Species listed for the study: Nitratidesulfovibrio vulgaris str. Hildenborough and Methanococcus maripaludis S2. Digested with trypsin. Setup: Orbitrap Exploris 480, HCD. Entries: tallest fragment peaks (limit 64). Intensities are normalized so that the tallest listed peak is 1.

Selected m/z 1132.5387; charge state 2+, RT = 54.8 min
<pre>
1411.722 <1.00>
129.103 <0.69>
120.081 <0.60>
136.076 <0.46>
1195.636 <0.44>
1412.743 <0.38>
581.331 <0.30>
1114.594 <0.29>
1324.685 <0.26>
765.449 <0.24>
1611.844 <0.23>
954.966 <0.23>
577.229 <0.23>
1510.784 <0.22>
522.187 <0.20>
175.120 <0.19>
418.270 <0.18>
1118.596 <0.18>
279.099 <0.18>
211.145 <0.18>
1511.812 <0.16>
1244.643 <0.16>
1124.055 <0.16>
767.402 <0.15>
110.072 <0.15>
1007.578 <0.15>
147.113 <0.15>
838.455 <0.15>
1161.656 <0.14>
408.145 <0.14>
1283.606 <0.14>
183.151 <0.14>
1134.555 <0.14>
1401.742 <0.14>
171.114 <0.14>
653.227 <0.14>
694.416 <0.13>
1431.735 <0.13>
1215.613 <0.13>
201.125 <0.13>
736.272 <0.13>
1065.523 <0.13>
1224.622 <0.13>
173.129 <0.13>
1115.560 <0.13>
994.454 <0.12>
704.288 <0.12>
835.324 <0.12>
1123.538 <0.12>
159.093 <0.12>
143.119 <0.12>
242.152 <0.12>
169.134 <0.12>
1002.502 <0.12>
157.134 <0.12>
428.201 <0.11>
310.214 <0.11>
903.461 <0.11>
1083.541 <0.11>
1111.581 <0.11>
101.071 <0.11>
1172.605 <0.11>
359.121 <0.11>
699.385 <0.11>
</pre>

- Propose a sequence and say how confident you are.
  {"YDENMTVSEGMELALYALSK": 0.99}

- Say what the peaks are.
  - y1-H2O, 129.103
- immonium Y, 136.076
- y1, 147.113
- b2, 279.099
- internal DEN, 359.121
- b3, 408.145
- y4, 418.270
- b4, 522.187
- y5, 581.331
- b5, 653.227
- y6, 694.416
- b6-H2O, 736.272
- y7, 765.449
- b7-H2O, 835.324
- y9, 1007.578
- p-H2O^2, 1123.538
- y11, 1195.636
- y12, 1324.685
- y13, 1411.722
- y14, 1510.784
- y15, 1611.844

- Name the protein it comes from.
  Proteasome subunit alpha (psmA, Q6M0L9, Methanococcus maripaludis), residues 182 to 201.

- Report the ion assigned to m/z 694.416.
  m/z: 694.416 | Ion: y6 | Description: the last 6 residues (LYALSK), charge 1+

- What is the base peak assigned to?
  What appears at m/z 1411.722 is y13, namely the last 13 residues (SEGMELALYALSK), charge 1+.